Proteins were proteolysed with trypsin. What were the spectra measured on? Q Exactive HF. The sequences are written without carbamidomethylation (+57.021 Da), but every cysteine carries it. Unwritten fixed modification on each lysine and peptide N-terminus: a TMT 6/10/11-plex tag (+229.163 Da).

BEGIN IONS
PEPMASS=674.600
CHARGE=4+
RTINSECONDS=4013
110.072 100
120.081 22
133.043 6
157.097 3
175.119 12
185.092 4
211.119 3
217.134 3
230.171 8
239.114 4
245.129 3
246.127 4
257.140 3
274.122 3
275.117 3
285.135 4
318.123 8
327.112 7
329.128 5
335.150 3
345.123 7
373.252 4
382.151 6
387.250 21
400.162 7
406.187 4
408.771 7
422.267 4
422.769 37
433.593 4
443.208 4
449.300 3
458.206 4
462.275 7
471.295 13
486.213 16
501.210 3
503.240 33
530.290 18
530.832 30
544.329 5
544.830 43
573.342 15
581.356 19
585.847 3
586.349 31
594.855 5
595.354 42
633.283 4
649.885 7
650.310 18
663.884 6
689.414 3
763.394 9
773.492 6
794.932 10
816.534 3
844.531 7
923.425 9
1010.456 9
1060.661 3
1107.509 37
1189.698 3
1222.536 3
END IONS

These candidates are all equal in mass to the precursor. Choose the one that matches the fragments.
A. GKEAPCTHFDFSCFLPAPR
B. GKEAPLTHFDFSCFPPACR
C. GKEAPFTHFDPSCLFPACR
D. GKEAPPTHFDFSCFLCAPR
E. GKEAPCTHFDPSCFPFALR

C = GKEAPFTHFDPSCLFPACR.

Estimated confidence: probable
Ion assignments: 110.07 H immonium | 544.83 b6^2 | 595.35 b7^2 | 422.77 b4^2 | 1107.51 y9 | 503.24 y4 | 586.35 b7-18^2 | 120.08 F immonium | 387.25 b3^2 | 650.31 y5 | 530.29 b10^3 | 486.21 y4-17 | 471.30 b5^2 | 175.12 y1 | 794.93 b10^2 | 1010.46 y8 | 763.39 y6 | 923.43 y7 | 318.12 y2-17 | 230.17 tag ion | 400.16 internal HFD | 844.53 b4 | 327.11 internal PSC-18 | 345.12 internal PSC | 663.88 b8^2 | 133.04 C(cam) immonium | 773.49 b3 | 329.13 internal PAC | 239.11 internal TH | 185.09 internal PS | 246.13 internal CL-28 | 633.28 y5-17 | 458.21 internal PSCL | 406.19 y3 | 285.14 internal HF | 245.13 internal PF | 211.12 internal TH-28 | 1189.70 b7 | 217.13 internal PF-28 | 257.14 internal HF-28 | 1222.54 y10 | 816.53 a4 | 274.12 internal CL | 335.15 y2 | 501.21 internal THFD | 157.10 internal PS-28